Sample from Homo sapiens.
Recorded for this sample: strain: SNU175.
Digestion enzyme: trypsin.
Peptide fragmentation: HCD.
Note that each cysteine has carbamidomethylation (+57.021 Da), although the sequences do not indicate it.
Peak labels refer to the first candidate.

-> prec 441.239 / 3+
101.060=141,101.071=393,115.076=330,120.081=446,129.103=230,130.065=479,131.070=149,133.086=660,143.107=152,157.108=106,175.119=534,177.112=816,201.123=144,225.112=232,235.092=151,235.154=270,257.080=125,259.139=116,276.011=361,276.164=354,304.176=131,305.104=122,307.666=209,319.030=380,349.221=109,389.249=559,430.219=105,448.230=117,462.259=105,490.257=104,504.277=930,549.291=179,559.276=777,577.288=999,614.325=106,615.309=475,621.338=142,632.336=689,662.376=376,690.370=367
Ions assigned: 175.119 (y1), 276.164 (y2), 389.249 (y3), 504.277 (y4), 632.336 (y5), 304.176 (b2), 490.257 (b3), 577.288 (b4), 690.370 (b5), 157.108 (y1-18), 259.139 (y2-17), 614.325 (y5-18), 615.309 (y5-17), 307.666 (y5-18^2), 559.276 (b4-18), 462.259 (a3), 549.291 (a4), 662.376 (a5), 201.123 (int(SL)), 101.071 (Q immonium), 120.081 (F immonium)
Peptide call: RFWSLQDLTR (confidence 99%)
Formula: C60H92N18O16
Protein match: Ras-responsive element-binding protein 1 (RREB1, Q92766)
Organism: Homo sapiens
Neutral mass: 1320.695 Da
Order not fixed by the main ion series: R1-F2